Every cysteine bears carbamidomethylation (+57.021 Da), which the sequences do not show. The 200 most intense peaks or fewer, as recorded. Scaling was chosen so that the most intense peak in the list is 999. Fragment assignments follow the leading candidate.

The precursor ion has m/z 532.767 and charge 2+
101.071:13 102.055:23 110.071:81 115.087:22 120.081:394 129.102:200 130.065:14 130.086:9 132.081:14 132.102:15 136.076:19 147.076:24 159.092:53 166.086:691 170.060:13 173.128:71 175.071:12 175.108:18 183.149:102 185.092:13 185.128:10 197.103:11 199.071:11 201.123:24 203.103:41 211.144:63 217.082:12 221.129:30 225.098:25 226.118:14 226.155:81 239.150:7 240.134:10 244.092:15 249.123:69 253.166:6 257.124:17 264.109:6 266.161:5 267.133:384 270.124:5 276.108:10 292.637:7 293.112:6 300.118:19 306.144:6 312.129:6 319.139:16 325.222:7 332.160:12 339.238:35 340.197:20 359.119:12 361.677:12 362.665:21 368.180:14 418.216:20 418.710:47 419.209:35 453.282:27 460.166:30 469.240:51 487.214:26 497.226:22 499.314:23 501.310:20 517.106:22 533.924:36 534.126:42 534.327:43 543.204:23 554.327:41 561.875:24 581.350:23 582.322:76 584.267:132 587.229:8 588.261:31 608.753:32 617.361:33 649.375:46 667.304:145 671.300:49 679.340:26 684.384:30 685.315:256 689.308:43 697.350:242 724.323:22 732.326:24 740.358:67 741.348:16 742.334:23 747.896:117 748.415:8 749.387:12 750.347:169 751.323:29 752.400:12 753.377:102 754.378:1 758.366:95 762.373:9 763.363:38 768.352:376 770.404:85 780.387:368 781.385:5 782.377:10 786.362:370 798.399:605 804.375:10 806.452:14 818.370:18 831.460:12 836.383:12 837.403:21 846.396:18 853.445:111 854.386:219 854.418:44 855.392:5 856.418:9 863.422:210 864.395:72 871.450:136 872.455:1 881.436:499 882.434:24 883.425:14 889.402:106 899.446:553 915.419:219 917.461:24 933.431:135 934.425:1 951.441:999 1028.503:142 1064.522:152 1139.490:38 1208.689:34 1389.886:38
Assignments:
102.055  imm(E)
120.081  imm(F)
166.086  y(1)
175.108  internal TT-CO
183.149  a(2)
185.092  internal TT-H2O
199.071  internal DT-H2O
203.103  internal TT
211.144  b(2)
217.082  internal DT
226.155  internal PK
244.092  internal NE
249.123  y(2)-H2O
267.133  y(2)
339.238  b(3)
340.197  internal PKN
359.119  internal NED
368.180  y(3)
453.282  b(4)
460.166  internal NEDT
469.240  internal PKNE
487.214  internal KNED
554.327  a(5)
582.322  b(5)
584.267  internal PKNED
679.340  b(6)-H2O
685.315  internal PKNEDT
697.350  b(6)
770.404  a(7)
780.387  b(7)-H2O
781.385  b(7)-H2O isotope
798.399  b(7)
836.383  y(7)-H2O
854.386  y(7)
855.392  y(7) isotope
871.450  a(8)
872.455  a(8) isotope
881.436  b(8)-H2O
882.434  b(8)-H2O isotope
899.446  b(8)
933.431  y(8)-H2O
951.441  y(8)
1064.522  p
Candidate: LPKNEDTTF (near certain, 99%)
Mods: none; Formula: C47H73N11O17; Monoisotopic mass: 1063.5186 Da; Bond coverage: 8 of 8; Precursor neutral mass: 1063.519 Da; Residues the ladder does not order: none

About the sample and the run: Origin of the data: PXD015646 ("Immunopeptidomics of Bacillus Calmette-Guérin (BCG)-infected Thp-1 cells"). Conditions of this sample: organism: Homo sapiens infected with Mycobacterium bovis BCG; strain: THP-1; material: macrophage-like cells (PMA-differentiated); treatment: infection with BCG-GFP; extract: HLA class I-bound peptides (W6/32 immunoprecipitation); fraction: pooled even HPLC fractions. Enzyme: none (no digestion step). Instrument: Orbitrap Fusion Lumos.